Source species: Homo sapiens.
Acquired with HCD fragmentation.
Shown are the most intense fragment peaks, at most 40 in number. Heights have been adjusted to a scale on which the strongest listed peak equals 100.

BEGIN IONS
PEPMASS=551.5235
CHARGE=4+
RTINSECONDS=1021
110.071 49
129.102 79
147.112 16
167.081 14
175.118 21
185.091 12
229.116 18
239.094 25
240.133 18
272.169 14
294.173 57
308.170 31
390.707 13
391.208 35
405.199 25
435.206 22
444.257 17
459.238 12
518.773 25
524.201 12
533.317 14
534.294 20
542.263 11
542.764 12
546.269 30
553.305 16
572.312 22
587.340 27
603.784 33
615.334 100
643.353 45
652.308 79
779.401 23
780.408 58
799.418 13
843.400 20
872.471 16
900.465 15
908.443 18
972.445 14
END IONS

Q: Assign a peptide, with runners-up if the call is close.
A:
1. [Gln->pyro-Glu]-QHRPLPSTPDSSHHAQATPR | 99%

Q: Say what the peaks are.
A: 110.071 imm(H), 167.081 internal PS-H2O, 175.118 y1, 185.091 internal PS, 272.169 y2, 308.170 b5++, 390.707 y7++, 391.208 b7-H2O++, 405.199 b3, 435.206 y12+++, 444.257 y4, 459.238 y8++, 546.269 y10++, 572.312 y5, 587.340 a5, 603.784 y11++, 615.334 b5, 643.353 y6, 652.308 y12++, 780.408 y7, 799.418 b7, 872.471 a8, 900.465 b8

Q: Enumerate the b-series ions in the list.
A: b3, b5, b7 and b8.